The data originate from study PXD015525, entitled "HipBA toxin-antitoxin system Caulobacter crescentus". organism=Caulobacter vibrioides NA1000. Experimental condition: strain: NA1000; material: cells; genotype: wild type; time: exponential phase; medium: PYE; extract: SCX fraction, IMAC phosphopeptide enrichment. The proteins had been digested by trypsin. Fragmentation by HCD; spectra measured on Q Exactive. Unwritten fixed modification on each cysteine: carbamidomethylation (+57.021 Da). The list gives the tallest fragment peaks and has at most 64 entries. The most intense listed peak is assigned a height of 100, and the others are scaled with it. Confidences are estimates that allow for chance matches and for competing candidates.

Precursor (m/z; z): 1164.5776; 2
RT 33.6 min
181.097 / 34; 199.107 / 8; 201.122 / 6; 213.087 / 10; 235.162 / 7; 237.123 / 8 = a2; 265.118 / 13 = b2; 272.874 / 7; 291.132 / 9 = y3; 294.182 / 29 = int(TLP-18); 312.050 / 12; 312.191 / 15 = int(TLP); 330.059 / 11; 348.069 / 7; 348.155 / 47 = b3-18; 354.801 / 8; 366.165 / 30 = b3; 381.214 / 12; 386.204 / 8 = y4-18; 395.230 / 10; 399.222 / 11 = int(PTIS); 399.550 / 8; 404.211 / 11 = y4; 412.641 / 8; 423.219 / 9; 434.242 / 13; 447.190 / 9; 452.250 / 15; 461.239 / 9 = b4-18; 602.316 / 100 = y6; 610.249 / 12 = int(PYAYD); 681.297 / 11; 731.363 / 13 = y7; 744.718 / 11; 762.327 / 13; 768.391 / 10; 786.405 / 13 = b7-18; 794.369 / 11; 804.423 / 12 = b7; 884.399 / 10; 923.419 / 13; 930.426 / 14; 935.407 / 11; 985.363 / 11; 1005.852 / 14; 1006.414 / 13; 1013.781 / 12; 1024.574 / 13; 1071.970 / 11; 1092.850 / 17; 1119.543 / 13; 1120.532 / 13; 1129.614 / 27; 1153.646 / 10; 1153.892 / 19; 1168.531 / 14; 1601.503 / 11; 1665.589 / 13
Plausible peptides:
1) TYTLPDLPYAYDALEPTISAN - probable, 90%
Theoretical neutral mass: 2327.1209 Da; Matched intensity: 40%; Bonds covered: 7 of 20; Protein: Superoxide dismutase (CCNA_03672, A0A0H3CDZ7); Species: Caulobacter vibrioides; Residues the ladder does not order: T1-Y2, L4-L7, P8-L14, P16-T17, S19-N21